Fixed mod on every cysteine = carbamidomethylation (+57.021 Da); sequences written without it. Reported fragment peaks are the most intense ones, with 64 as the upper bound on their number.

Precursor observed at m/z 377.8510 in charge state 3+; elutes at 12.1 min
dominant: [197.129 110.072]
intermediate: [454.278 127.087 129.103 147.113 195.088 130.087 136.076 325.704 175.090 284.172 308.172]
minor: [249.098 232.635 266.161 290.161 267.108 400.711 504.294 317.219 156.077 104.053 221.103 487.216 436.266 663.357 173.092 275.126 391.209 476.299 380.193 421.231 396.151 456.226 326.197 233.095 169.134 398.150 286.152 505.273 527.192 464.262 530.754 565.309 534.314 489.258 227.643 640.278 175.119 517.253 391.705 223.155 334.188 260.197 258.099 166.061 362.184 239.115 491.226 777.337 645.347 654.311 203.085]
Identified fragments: 147.113 y(1) +K, 284.172 y(2) +H, 421.231 y(3) +H, 534.314 y(4) +I, 663.357 y(5) +E, 400.711 y(6)++ +H, 530.754 y(8)++ +ME, 203.085 b(2) +AM, 129.103 y(1)-H2O, 130.087 y(1)-NH3, 266.161 y(2)-H2O, 645.347 y(5)-H2O, 391.705 y(6)-H2O++, 456.226 y(7)-H2O++, 175.090 a(2), 362.184 internal HEI-H2O, 380.193 internal HEI, 396.151 internal EHE, 398.150 internal MEH, 517.253 internal HEIH, 527.192 internal MEHE, 104.053 immonium M, 110.072 immonium H
Best match: AMEHEIHHK (secure, 99%)
Molecular formula: C48H74N16O14S; Precursor mass error: +1.8 ppm; Explained intensity: 36%; Residues the ladder does not order: none

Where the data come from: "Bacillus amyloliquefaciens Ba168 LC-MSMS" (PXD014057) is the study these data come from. Sample source (organism): Bacillus amyloliquefaciens. The sample: strain: Ba168 (CGMCC 6462); material: culture supernatant proteins; medium: inorganic nitrogen medium (glucose, ammonium sulfate); time: 72 h; extract: ammonium sulfate precipitate, tryptic digest. Proteins were cut into peptides with trypsin. Instrument used: Q Exactive.